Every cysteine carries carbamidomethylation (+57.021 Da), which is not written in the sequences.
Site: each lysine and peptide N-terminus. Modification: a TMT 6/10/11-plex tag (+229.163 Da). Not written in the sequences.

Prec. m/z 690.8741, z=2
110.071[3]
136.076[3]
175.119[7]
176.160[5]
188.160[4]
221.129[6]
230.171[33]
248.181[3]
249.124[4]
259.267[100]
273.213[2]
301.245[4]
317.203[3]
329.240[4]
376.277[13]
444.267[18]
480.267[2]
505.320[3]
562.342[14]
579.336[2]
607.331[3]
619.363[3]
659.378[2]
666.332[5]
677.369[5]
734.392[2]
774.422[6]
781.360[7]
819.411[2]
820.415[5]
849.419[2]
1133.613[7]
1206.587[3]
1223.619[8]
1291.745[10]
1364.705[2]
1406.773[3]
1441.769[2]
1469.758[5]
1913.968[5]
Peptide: VDYPN[Deamidated]GEK, probability 0.99
Modified residues: deamidation on N5
From protein: Trehalose-6-phosphate hydrolase (treA, P39795)
Species: Bacillus subtilis
Ion assignments:
imm. Y: 136.076
tag ion: 230.171
a1: 301.245
b1: 329.240
y1: 376.277
b2: 444.267
y2: 505.320
y3: 562.342
a3: 579.336
b3: 607.331
y4: 677.369
y5: 774.422
b5: 819.411

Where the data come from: The material is from Bacillus subtilis PY79. Conditions of this sample: strain: PY79; material: mature spores; extract: high pH reversed-phase peptide fraction; fraction: 1. Enzymatic digestion was performed using trypsin. The instrument used was Orbitrap Fusion.